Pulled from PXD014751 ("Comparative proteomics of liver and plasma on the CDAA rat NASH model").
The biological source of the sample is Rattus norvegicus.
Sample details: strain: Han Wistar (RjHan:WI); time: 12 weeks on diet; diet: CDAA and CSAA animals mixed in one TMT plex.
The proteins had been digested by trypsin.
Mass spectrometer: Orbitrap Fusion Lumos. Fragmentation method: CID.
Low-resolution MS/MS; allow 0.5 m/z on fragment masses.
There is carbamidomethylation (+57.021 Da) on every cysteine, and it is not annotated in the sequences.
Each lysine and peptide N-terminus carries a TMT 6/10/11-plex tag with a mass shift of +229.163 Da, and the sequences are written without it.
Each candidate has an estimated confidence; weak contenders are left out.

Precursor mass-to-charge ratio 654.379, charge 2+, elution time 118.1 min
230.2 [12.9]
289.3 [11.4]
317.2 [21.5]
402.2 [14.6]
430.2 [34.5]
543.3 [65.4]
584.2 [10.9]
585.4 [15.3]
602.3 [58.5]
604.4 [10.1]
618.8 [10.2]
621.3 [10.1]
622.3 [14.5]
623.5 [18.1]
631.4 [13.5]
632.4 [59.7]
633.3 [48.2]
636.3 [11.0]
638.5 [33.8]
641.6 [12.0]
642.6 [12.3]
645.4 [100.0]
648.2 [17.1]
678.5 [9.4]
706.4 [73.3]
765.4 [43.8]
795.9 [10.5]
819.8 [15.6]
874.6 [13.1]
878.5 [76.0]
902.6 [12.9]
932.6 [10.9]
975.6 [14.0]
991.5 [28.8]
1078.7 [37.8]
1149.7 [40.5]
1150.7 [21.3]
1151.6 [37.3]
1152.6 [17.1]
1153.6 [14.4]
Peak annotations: precursor-H2O^2+ 645.4 | y(8) 878.5 | b(4) 706.4 | b(3) 543.3 | y(6) 602.3 | y(7) 765.4 | b(2) 430.2 | y(9) 991.5 | b(1) 317.2 | y(6)-NH3 585.4 | a(2) 402.2 | b(7) 975.6 | b(6) 874.6 | a(1) 289.3 | a(4) 678.5
Hits:
#1 SILYPATTGR - 0.99
Chemical formula: C56[13C]4H99N14[15N]O17; Monoisotopic mass: 1306.7448 Da; Explained intensity: 53%; Bonds covered: 6 of 9; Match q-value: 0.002; Source protein: Peroxiredoxin-6 (Prdx6, O35244); Protein positions: 146-155; Observed mass: 1306.743 Da; Termini: one end was not made by the enzyme; Stretches of unproven order: P5-A6, T8-R10